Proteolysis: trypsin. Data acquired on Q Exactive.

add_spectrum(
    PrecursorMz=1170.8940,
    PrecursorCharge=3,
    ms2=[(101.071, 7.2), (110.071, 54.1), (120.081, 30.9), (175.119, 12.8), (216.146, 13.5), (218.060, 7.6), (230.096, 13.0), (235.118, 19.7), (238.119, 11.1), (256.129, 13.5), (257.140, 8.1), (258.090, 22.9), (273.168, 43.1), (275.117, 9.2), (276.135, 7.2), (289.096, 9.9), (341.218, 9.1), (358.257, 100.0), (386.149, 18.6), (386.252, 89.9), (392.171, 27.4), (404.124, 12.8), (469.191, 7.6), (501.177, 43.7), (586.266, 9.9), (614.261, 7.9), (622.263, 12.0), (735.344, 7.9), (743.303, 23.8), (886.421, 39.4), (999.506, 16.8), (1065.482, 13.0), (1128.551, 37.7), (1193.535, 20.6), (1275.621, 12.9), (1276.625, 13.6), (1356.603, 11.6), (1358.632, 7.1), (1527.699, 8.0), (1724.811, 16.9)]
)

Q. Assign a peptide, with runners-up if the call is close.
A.
  (itraq4)-AGLPC(cam)QDLEFVQFHPTGIYGAGC(cam)LITEGC(cam)R, probability 0.99

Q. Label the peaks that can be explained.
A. 358.257 = a3, 386.252 = b3, 110.071 = imm. H, 501.177 = internal-PC(cam)QD, 273.168 = b2, 886.421 = b7, 1128.551 = b9, 120.081 = imm. F, 392.171 = y3, 743.303 = internal-PC(cam)QDLE, 258.090 = internal-PC(cam), 1193.535 = y11, 235.118 = internal-HP, 386.149 = internal-PC(cam)Q, 1724.811 = y16, 999.506 = b8, 1276.625 = b10 13C, 216.146 = b1, 256.129 = internal-PTG, 230.096 = internal-PC(cam)-28, 1065.482 = y9, 1275.621 = b10, 404.124 = internal-C(cam)QD, 175.119 = y1, 622.263 = y5, 1356.603 = y12, 238.119 = internal-PTG-18, 289.096 = internal-C(cam)Q, 735.344 = y6, 614.261 = internal-PC(cam)QDL, 218.060 = internal-GC(cam), 101.071 = imm. Q, 276.135 = internal-QF

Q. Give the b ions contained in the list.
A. b1, b2, b3, b7, b8, b9 and b10.

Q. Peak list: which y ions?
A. y1, y3, y5, y6, y9, y11, y12 and y16.

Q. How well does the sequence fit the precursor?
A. Referenced to the computed m/z of 1170.8957, the error is -1.4 ppm.